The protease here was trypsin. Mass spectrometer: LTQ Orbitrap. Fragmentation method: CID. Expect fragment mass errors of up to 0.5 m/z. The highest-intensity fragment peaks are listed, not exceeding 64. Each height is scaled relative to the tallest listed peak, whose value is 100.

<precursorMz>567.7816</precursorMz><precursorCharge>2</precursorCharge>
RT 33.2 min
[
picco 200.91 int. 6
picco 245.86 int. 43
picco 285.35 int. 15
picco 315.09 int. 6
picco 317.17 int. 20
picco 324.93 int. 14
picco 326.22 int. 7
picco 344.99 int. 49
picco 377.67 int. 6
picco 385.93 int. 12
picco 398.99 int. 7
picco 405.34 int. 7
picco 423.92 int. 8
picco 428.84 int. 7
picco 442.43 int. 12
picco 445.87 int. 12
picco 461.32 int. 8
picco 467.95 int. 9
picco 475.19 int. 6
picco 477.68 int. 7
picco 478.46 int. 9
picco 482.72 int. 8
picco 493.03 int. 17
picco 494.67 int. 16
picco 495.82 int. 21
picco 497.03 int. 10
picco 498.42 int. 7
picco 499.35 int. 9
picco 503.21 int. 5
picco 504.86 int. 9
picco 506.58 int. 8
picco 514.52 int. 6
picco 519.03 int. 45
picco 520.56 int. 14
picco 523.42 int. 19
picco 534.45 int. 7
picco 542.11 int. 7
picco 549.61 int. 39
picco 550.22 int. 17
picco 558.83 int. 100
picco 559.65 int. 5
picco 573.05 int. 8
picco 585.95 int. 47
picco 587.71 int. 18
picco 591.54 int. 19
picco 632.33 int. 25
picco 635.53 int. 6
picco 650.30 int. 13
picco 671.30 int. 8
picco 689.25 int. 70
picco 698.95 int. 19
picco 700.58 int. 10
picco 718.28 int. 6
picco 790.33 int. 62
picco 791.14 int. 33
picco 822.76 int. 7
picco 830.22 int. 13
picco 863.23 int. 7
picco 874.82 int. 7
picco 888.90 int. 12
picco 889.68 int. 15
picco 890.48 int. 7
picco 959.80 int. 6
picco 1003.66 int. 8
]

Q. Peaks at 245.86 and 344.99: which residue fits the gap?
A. The match is valine (V): gap 99.13, residue mass 99.07.

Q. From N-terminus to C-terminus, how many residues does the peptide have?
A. It has 10 residues.

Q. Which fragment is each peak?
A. 558.83 p-H2O^2+ | 689.25 y6 | 790.33 y7 | 344.99 b3 | 245.86 b2 | 791.14 y7 iso1 | 632.33 y5 | 317.17 a3 | 830.22 b8-NH3 | 573.05 b6-NH3 | 671.30 y6-H2O | 475.19 a5 | 718.28 b7 | 503.21 b5

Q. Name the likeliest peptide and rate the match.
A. MNVTGSQELR (prob. 0.99)

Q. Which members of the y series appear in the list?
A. y5, y6 and y7.

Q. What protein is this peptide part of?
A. Uncharacterized protein (Defa_07350, A0ABQ0E6E5), residues 1 to 10.

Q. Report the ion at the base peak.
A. m/z 558.83 = p-H2O^2+; the whole peptide after loss of water.

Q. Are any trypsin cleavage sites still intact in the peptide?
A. No, none.